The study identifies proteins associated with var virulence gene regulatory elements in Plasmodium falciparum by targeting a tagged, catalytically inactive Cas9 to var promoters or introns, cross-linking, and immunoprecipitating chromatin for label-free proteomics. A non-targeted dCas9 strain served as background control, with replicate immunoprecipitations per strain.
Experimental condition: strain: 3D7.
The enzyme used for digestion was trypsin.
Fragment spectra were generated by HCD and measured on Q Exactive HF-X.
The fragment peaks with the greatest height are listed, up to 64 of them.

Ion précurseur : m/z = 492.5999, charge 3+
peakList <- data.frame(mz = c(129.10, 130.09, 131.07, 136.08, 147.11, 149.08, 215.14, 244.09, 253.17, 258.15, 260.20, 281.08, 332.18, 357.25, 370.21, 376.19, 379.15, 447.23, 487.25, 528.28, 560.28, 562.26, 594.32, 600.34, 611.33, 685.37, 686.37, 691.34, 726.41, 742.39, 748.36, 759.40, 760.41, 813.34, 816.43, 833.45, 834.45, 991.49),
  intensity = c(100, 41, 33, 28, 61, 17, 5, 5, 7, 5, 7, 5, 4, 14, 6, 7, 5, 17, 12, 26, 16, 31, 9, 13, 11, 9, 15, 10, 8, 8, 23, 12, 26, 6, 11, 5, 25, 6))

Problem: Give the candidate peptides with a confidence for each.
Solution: IREEYGKDQPLK, almost certain

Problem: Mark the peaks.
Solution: y1 147.11 | y2 260.20 | y3 357.25 | y5 600.34 | b4 528.28 | b5 691.34 | b6 748.36 | b8 991.49 | b9++ 560.28 | y1-H2O 129.10 | y1-NH3 130.09 | b2-NH3 253.17 | immonium Y 136.08

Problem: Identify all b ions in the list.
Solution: b4, b5, b6, b8 and b9.

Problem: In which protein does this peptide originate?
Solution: Adenosylhomocysteinase (PFE1050w, P50250), residues 34 to 45.

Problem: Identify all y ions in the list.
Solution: y1, y2, y3 and y5.

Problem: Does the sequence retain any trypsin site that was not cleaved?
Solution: 2 left uncut: after R2 and K7.